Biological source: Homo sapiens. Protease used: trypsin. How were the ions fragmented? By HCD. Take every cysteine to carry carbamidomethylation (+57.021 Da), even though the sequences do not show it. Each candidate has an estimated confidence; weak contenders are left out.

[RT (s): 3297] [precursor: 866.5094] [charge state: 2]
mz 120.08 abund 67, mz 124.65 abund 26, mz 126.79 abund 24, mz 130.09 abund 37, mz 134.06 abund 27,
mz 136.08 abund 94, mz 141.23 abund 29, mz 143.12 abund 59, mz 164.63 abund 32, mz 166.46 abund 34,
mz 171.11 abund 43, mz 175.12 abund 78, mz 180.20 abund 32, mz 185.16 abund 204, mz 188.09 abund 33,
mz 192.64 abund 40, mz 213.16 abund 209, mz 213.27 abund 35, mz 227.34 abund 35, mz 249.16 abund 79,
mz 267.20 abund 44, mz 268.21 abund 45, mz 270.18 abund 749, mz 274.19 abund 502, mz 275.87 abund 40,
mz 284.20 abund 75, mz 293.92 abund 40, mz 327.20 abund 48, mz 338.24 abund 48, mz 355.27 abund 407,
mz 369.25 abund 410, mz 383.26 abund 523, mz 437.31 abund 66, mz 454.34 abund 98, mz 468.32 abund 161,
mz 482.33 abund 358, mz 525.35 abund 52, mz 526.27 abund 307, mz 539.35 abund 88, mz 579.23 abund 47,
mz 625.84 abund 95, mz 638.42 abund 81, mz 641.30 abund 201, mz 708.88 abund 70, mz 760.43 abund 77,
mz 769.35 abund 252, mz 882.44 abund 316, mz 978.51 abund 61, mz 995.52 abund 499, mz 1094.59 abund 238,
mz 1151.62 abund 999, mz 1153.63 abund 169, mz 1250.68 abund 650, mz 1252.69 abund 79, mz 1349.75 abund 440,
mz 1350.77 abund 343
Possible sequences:
1) VLGIVVGVLLQDHDVR, 99%
Monoisotopic mass: 1731.0043 Da
Mass error: -0.0 ppm
Explained intensity: 79%
Backbone bonds with an ion: 13 of 15
Protein's organism: Homo sapiens
Stretches of unproven order: V1-L2, H13-D14
What each peak is: 143.12 -> LG-CO internal | 171.11 -> LG internal | 175.12 -> y1+ | 185.16 -> a2+ | 213.16 -> b2+ | 270.18 -> b3+ | 274.19 -> y2+ | 284.20 -> LGI internal | 355.27 -> a4+ | 369.25 -> GIVV internal | 383.26 -> b4+ | 482.33 -> b5+ | 526.27 -> y4+ | 625.84 -> y11++ | 638.42 -> b7+ | 641.30 -> y5+ | 760.43 -> y14++ | 769.35 -> y6+ | 882.44 -> y7+ | 978.51 -> y8-NH3+ | 995.52 -> y8+ | 1094.59 -> y9+ | 1151.62 -> y10+ | 1250.68 -> y11+ | 1349.75 -> y12+